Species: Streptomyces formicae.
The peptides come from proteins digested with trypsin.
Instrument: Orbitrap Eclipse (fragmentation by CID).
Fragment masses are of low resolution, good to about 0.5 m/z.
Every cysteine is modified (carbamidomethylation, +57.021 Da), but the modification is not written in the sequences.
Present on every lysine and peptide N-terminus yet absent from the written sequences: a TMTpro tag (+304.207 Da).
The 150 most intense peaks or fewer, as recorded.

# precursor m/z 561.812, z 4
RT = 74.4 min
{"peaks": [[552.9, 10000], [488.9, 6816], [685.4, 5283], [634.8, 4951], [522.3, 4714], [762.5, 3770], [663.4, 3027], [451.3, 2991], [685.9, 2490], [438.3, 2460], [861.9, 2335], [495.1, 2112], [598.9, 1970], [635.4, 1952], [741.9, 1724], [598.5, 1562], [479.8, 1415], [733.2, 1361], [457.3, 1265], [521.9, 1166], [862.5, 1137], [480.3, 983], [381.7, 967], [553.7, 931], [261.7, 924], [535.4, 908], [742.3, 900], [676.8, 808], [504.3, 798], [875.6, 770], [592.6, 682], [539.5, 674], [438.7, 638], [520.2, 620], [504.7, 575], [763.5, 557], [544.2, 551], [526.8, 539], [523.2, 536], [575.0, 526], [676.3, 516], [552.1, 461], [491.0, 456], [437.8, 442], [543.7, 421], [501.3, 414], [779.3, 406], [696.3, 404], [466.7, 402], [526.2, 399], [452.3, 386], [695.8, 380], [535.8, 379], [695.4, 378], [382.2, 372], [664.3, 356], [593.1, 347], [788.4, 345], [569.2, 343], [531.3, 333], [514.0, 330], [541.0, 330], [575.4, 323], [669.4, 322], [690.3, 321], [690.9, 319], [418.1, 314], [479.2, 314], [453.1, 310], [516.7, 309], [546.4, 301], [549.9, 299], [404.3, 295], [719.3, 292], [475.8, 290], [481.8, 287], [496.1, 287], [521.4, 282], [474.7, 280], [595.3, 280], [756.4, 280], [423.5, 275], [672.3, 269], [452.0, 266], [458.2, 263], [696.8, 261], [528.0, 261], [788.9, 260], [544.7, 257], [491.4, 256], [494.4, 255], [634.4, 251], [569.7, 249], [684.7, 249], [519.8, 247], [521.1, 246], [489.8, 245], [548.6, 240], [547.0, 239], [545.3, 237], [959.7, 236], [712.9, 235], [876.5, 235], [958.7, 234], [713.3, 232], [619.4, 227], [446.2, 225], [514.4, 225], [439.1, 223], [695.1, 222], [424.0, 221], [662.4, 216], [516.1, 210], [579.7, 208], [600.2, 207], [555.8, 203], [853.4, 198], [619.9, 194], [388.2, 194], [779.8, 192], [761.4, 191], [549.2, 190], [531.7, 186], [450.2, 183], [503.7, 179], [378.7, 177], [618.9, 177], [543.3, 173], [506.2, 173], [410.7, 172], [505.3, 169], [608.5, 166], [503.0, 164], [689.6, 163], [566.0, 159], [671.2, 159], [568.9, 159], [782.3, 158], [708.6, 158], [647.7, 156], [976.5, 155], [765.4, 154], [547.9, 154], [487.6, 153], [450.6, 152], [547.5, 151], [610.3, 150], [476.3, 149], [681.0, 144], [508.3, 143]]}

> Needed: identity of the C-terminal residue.
Lysine, i.e. K.

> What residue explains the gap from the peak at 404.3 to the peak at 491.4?
That is a gap of 87.1, so it matches serine (S) (residue mass 87.0).

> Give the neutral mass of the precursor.
The value is 2243.219 Da, the product of (m/z − 1.00728) and 4.

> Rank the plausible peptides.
{"VSGDVLTFNGGHSFAK": "almost certain, 99%"}

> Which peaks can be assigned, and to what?
y(2)^2 (261.7); b(1) (404.3); y(1) (451.3); y(10)^3 (457.3); b(2) (491.4); y(11)^3 (495.1); y(2) (522.3); y(2) M+1 (523.2); y(9)^2 (634.8); b(4) (663.4); b(4) M+1 (664.3); y(3) (669.4); y(10)^2 (685.4); y(11)^2 (741.9); y(4) (756.4); b(5) (762.5); b(5) M+1 (763.5); b(14)^2 (861.9)